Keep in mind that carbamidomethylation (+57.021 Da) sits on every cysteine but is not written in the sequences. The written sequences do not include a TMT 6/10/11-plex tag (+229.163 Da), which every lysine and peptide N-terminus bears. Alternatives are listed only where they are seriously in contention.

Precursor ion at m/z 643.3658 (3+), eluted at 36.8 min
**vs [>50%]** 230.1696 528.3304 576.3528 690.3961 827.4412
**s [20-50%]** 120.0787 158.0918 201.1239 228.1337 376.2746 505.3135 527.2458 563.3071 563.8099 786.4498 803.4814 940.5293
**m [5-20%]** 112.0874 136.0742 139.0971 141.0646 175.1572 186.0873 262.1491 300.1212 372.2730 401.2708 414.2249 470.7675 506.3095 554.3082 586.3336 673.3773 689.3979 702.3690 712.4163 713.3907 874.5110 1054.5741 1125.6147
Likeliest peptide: GIQPSDLNALNAEK
Reliability: 99%
Monoisotopic mass: 1927.0780 Da | Error: -1.3 ppm | Share of listed intensity explained: 69% | Bond coverage: 10 of 13 | From protein: Calcium-transporting ATPase (HaLaN_05579, A0A699YU31) | Protein positions: 21-34 | Specificity: one end was not made by the enzyme
Annotated peaks:
158.0918: int. NA-CO
186.0873: int. NA
228.1337: int. LN
230.1696: cleaved tag
376.2746: y(1)
505.3135: y(2)
527.2458: int. PSDLN
528.3304: b(3)
576.3528: y(3)
673.3773: y(4)-NH3
690.3961: y(4)
712.4163: b(5)
786.4498: y(5)-NH3
803.4814: y(5)
827.4412: b(6)
874.5110: y(6)
940.5293: b(7)
1054.5741: b(8)
1125.6147: b(9)

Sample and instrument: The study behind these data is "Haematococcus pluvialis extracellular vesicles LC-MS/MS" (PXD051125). The sample: organism: Haematococcus pluvialis; material: extracellular vesicles from culture medium; treatment: high light (350 µmol/m2/s) and sodium acetate (45 mM) stress; extract: exosome protein extraction kit, tryptic peptides; method: TMT labelling, HPLC fractionation, LC-MS/MS. The protease here was trypsin.